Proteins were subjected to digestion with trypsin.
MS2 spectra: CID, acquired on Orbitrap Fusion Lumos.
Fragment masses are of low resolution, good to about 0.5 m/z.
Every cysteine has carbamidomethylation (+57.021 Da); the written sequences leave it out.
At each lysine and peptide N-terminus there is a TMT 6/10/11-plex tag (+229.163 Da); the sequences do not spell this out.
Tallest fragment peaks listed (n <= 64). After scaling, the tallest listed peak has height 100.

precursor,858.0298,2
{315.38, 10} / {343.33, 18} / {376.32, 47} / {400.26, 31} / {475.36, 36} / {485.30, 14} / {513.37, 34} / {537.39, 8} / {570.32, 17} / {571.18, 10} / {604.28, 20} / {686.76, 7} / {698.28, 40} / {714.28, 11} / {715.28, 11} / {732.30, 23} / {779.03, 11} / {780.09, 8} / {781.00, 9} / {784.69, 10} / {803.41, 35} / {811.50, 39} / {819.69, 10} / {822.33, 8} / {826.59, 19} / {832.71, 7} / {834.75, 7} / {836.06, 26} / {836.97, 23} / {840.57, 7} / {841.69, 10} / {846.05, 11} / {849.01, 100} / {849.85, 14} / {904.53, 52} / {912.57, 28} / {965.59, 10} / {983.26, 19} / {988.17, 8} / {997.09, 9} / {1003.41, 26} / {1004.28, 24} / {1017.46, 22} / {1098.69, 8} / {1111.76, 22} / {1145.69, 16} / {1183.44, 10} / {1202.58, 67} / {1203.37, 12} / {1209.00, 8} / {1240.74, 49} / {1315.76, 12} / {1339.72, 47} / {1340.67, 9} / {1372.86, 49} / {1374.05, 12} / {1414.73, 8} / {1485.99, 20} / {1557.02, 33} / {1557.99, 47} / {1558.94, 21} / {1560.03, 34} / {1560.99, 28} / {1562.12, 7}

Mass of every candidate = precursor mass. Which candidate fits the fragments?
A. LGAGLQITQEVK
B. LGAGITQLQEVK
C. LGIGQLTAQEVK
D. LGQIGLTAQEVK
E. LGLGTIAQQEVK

C; LGIGQLTAQEVK.

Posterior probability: 0.99
Peak labels:
849.01  precursor-H2O(2+)
1202.58  y9
904.53  y6
1372.86  y11
1240.74  b10
1339.72  b11
376.32  y1
698.28  b5
811.50  b6
475.36  y2
803.41  y5
513.37  b3
400.26  b2
912.57  b7
732.30  y4
1017.46  y7
1111.76  b9
604.28  y3
343.33  b1
570.32  b4
1145.69  y8
485.30  a3
1315.76  y10
1374.05  y11 isotope
315.38  a1
965.59  b8-H2O
1340.67  b11 isotope
686.76  y11(2+)